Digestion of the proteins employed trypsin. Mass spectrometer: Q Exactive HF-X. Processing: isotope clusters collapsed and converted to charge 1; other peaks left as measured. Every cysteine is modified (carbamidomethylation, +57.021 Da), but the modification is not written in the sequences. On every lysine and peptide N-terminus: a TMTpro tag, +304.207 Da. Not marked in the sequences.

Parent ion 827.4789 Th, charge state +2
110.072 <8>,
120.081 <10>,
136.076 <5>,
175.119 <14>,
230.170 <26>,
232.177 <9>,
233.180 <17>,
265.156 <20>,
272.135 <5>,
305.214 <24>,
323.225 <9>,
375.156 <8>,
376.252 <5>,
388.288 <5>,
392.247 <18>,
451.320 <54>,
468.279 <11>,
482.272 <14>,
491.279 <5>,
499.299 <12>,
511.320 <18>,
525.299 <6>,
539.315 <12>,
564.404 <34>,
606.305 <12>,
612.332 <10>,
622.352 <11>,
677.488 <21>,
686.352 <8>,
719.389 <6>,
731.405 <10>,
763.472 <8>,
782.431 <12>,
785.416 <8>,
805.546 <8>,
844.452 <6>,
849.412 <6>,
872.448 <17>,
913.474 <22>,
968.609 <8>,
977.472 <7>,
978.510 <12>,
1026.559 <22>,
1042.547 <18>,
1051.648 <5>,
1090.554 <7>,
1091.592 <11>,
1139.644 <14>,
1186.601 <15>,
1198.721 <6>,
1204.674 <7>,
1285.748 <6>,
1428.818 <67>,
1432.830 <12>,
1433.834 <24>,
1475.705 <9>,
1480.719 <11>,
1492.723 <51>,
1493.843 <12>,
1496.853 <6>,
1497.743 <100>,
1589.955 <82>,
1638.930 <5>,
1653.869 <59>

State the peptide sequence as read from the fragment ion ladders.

The neutral mass of the precursor (m/z 827.4789, 2+) is 1652.943 Da.

From the C-terminus, the y series, with water plus one proton (19.018) as its origin:
y1 451.320: +432.302 = K(+304.21)
y2 564.404: +113.084 = L/I
y3 677.488: +113.084 = L/I
y4 805.546: +128.058 = Q
y5 968.609: +163.063 = Y
Delta mass, final y ion to intact peptide (MH+): 685.34 = a gap, not read here

The b series is read from the N-terminus and starts from a proton (1.007):
b1 392.247: +391.240 = S with the terminal +304.21
b2 539.315: +147.068 = F
b3 686.352: +147.037 = M(+15.99)
b4 849.412: +163.060 = Y
b5 977.472: +128.060 = Q
b6 1090.554: +113.082 = L/I
From the final b ion to the full peptide (MH+, water subtracted): 545.39 = a gap that may be K(+304.21) + L/I (this step gives no order)

The matching peptide is SFM[Oxidation]YQLLK; 1652.946 Da is its calculated mass. The ladders do not distinguish L from I.

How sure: 99%
Peak identities:
F immonium: 120.081
Y immonium: 136.076
intact tag: 305.214
b1: 392.247
y1: 451.320
a2: 511.320
b2: 539.315
y2: 564.404
b3-CH4SO: 622.352
y3: 677.488
b3: 686.352
b4-CH4SO: 785.416
y4: 805.546
b4: 849.412
b5-CH4SO: 913.474
y5: 968.609
b5: 977.472
b6-CH4SO: 1026.559
y6-CH4SO: 1051.648
b6: 1090.554
b7-CH4SO: 1139.644
y7-CH4SO: 1198.721